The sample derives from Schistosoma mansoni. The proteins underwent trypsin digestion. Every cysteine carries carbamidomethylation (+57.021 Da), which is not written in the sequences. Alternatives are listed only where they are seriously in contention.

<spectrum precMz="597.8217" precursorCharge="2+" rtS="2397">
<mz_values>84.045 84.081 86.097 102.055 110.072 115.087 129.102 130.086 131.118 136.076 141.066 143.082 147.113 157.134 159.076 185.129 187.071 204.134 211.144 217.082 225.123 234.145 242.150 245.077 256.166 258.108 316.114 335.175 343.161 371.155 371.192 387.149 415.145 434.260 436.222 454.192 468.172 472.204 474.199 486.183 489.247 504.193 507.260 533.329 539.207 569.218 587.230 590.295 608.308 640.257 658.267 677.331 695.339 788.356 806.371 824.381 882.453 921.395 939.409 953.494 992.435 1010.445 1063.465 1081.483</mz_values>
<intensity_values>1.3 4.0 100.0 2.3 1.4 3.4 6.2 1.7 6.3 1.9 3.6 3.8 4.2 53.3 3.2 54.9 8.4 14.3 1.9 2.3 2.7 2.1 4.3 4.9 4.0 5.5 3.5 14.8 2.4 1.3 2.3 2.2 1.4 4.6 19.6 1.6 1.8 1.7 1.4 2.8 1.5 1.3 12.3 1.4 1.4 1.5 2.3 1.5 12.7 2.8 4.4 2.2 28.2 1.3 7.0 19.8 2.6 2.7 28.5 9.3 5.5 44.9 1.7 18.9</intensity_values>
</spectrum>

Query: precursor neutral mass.
1193.629 Da. Working: subtract the proton mass 1.00728 from the m/z, then multiply by 2.

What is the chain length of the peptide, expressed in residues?
It has 11 residues.

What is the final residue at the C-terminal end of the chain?
K, that is, lysine.

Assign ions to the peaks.
immonium L/I 86.097
y(9) 953.494
y(1)-H2O 129.102
int AGE 258.108
y(4) 434.260
b(2) 242.150
y(1) 147.113
immonium K-NH3 84.081
b(2)-NH3 225.123
y(8) 882.453
immonium E 102.055
y(2) 234.145
immonium Y 136.076
y(1)-NH3 130.086
y(5) 533.329
immonium E-H2O 84.045

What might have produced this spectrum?
1) LQAGEYVSLSK 99%